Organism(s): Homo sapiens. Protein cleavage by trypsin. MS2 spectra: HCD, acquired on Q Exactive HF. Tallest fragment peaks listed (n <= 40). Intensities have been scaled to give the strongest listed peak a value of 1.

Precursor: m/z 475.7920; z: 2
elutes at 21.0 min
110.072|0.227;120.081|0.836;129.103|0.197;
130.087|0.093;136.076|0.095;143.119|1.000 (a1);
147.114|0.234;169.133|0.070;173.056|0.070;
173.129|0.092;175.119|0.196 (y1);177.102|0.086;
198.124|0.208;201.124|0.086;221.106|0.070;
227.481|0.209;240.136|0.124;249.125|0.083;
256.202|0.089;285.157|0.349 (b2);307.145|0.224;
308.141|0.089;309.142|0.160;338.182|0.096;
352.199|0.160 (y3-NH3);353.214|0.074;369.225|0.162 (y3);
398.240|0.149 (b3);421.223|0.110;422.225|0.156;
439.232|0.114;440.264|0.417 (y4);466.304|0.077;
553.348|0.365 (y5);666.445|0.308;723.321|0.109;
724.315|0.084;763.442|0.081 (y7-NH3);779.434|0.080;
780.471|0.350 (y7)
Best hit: [Carbamidomethyl]-INLIAPPR (confidence 0.90)
Mods: carbamidomethylation on the N-terminus; Monoisotopic mass: 949.5709 Da; Precursor mass error: -1.5 ppm; Matched intensity: 42%; Species: Homo sapiens; Observed mass: 949.569 Da; Stretches of unproven order: none